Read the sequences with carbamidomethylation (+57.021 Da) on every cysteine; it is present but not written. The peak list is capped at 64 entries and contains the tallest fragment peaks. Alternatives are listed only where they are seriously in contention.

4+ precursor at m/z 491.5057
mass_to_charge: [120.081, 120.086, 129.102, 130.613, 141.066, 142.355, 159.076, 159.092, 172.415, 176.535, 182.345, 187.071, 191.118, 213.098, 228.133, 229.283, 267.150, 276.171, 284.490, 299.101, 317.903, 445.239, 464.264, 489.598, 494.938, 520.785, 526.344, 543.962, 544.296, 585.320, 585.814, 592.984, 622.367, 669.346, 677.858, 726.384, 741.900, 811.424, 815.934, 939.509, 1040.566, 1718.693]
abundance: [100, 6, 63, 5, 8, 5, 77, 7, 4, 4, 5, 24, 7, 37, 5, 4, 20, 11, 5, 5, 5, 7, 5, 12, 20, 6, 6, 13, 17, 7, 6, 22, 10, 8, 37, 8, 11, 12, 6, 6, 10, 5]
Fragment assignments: 213.098 [y_2]; 811.424 [y_7]; 939.509 [y_8]; 1040.566 [y_9]; 520.785 [y_9++]; 677.858 [y_11++]; 741.900 [y_12++]; 494.938 [y_12+++]; 543.962 [y_13+++]; 592.984 [y_14+++]; 187.071 [b_2]; 669.346 [y_11-NH3++]; 159.076 [a_2]; 276.171 [int. FK]; 120.081 [F immonium]; 159.092 [W immonium]; 544.296 [y_13+++ M+1]
Call: DAFFKWQTKPRMTIHG (confident, 99%)
Mods: none; Molecular formula: C91H135N25O22S; Calculated mass: 1961.9934 Da; Cleavages seen: 8 of 15; Measured neutral mass: 1961.994 Da

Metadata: The biological material was derived from Trichoplusia ni. Sample details: strain: High Five cells; material: purified recombinant human UBR4/KCMF1/CALM1 complex with copurified insect proteins; extract: HisTrap affinity and size-exclusion purification. Proteins were subjected to digestion with Asp-N. Acquired on Orbitrap Exploris 480 with HCD.